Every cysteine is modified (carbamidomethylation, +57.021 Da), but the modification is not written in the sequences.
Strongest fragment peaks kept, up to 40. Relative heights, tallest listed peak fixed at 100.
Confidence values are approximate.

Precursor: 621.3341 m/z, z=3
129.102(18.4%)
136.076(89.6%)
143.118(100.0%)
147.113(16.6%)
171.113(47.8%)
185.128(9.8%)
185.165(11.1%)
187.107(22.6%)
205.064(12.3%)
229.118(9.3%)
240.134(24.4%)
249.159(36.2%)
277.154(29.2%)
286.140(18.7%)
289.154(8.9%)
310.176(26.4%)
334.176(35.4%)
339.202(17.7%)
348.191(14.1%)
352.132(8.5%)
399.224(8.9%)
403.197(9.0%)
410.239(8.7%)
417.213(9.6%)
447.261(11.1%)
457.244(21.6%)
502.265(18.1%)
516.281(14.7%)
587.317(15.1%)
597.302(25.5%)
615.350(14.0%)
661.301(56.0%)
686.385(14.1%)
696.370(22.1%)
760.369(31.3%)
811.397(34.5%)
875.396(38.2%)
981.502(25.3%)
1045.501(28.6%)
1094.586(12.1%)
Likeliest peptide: AVYLASVLGLDVGM[+15.9949]FYK (0.99)
Mods: oxidation on M14 | Molecular formula: C88H136N18O24S | Cleavages seen: 10 of 16 | Protein: ribose-phosphate diphosphokinase (prs, C7G8B8) | Residues the ladder does not order: A1-V2, A5-L8, G9-L10, G13-M14
Interpreted peaks:
129.102	y1-H2O
136.076	Y immonium
143.118	a2
147.113	y1
171.113	b2
185.128	internal LA
187.107	internal SV
205.064	internal GM[+15.9949]
229.118	internal LD
249.159	internal YL-CO
277.154	internal YL
286.140	internal GLD
310.176	y2
334.176	b3
348.191	internal YLA
352.132	internal GM[+15.9949]F
399.224	internal LGLD
447.261	b4
457.244	y3
587.317	b6-H2O
597.302	y5-CH4SO
661.301	y5
686.385	b7-H2O
696.370	y6-CH4SO
760.369	y6
811.397	y7-CH4SO
875.396	y7
981.502	y9-CH4SO
1045.501	y9
1094.586	y10-CH4SO

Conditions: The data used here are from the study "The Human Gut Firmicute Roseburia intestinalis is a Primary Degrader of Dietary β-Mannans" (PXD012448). Organism(s): Roseburia intestinalis L1-82. The study asks how the gut Firmicute Roseburia intestinalis degrades dietary β-mannans. Cultures grown on YCFA with glucose or acetylated galactoglucomannan (AcGGM) as sole carbon source were compared by label-free proteomics of gel-fractionated proteins. Sample details: strain: L1-82; genome: PRJNA30005; medium: YCFA with 0.5% glucose; time: mid-exponential phase. Protease for the digest: trypsin. The measurements used Q Exactive as the mass spectrometer and HCD for fragmentation.